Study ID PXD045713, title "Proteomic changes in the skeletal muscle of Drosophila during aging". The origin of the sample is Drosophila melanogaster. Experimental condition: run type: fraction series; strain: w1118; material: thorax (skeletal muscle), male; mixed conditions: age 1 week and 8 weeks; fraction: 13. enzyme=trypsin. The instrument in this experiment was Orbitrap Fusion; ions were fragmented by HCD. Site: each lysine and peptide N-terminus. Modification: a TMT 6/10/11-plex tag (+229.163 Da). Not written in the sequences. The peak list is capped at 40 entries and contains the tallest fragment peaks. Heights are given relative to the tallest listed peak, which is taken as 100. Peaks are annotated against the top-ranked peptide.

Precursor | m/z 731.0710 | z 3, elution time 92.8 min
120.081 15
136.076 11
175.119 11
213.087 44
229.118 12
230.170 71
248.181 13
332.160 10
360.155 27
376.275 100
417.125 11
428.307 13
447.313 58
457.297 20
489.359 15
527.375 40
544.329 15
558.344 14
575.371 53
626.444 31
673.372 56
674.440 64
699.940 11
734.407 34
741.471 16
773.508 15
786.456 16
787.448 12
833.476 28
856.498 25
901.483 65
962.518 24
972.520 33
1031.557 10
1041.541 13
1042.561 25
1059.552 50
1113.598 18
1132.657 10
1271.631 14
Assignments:
y1 +K: 376.275
y2 +A: 447.313
y3 +Q: 575.371
y4 +V: 674.440
y5 +V: 773.508
y8 +PDF: 1132.657
b3 +GGI: 457.297
b4 +S: 544.329
b5 +E: 673.372
b6 +L: 786.456
b7 +D: 901.483
b8 +A: 972.520
b9 +S: 1059.552
b11 +PD: 1271.631
y3-NH3: 558.344
b9-H2O: 1041.541
a9: 1031.557
int. PD: 213.087
int. LD: 229.118
int. PDF: 360.155
imm(F): 120.081
cleaved tag: 230.170
First choice: GGISELDASPDFVVQAK
Confidence in the match: high
Mods: only the fixed ones
Precursor error: -1.2 ppm
Share of listed intensity explained: 69%
Backbone bonds with an ion: 13 of 16
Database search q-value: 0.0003
Protein match: Midasin (Dmel\CG13185, A8DYB0)
Taxon: Drosophila melanogaster
Residues whose order the peaks leave open: G1-I3, P10-D11